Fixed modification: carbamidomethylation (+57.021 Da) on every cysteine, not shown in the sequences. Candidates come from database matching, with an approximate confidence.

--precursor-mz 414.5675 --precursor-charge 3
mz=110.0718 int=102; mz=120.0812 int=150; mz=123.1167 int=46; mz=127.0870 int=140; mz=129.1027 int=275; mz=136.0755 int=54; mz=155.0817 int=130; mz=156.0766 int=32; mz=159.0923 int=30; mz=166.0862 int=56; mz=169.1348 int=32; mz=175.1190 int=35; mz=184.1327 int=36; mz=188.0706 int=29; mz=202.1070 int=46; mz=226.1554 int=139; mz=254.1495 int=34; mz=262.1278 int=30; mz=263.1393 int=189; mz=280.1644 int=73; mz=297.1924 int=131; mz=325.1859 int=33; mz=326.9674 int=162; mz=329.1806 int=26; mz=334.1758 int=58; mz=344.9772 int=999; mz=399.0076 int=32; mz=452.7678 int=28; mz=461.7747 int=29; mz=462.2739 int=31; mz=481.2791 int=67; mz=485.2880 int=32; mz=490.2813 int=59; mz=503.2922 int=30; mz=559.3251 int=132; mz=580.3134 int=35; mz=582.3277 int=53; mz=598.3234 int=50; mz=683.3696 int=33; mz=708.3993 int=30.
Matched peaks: Imm-F 120.0812, a2 127.0870, b2 155.0817, y1 166.0862, a3 226.1554, b3 254.1495, y2 263.1393, y5(2+) 280.1644, internal PKA 297.1924, internal KAE 329.1806, y3 334.1758, y4 462.2739, b10-H2O(2+) 481.2791, b10(2+) 490.2813, y5 559.3251, b6 582.3277, b7 683.3696
Peptide: GPVKAETPKAPF
Probability: 0.99
PTMs: none; Monoisotopic mass: 1240.6816 Da; Share of listed intensity explained: 40%; Backbone bonds with an ion: 8 of 11; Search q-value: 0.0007; Protein's organism: Homo sapiens; Peptide ends: one end was not made by the enzyme; Stretches of unproven order: G1-P2, K4-E6

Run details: The sample under study is from Homo sapiens. The sample was digested using chymotrypsin. The instrument was Orbitrap Fusion Lumos.